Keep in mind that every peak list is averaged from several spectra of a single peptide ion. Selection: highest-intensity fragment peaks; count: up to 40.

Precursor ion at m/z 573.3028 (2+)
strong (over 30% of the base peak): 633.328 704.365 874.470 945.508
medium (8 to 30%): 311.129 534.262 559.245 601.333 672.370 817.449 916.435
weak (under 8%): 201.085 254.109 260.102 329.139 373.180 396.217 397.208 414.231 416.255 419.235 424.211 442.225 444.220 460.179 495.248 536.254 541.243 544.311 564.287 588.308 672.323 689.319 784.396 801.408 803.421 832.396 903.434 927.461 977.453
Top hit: EAAGLAVDMIR
Match confidence: high
Alternatives: none found
Modified residues: none | Formula: C48H84N14O16S | Order not fixed by the main ion series: E1-A2, M9-R11
Peaks accounted for:
* 201.09 = b2
* 254.11 = b3-H2O
* 311.13 = b4-H2O
* 329.14 = b4
* 414.23 = a5
* 419.24 = y3
* 424.21 = b5-H2O
* 442.23 = b5
* 495.25 = b6-H2O
* 534.26 = y4
* 564.29 = prec-H2O++
* 633.33 = y5
* 704.37 = y6
* 817.45 = y7
* 874.47 = y8
* 945.51 = y9

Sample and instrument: Sample origin: Zea mays. Peptides were fragmented with CID.